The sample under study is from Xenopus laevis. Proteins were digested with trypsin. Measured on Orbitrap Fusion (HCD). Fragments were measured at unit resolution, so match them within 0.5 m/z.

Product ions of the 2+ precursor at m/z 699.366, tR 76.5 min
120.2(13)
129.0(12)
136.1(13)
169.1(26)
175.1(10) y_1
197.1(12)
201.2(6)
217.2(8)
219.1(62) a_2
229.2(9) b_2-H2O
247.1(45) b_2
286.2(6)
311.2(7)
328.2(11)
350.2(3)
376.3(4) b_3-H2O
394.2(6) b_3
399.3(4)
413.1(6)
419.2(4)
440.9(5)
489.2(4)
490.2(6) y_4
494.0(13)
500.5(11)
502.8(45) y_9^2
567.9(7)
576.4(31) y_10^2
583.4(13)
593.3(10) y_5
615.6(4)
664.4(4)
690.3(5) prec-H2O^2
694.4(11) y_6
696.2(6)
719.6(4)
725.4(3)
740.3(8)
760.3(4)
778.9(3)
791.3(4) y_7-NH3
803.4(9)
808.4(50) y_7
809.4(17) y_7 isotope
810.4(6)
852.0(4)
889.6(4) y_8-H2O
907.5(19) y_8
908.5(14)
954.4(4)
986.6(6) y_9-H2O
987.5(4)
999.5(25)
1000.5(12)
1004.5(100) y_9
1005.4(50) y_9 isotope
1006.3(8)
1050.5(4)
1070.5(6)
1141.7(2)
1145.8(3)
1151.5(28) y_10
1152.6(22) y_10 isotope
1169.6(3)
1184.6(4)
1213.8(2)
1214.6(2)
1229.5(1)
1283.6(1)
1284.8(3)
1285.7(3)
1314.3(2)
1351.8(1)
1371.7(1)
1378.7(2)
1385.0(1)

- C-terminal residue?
  R (arginine).

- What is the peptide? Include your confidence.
  FVFPVNTCLTTR, probability 99%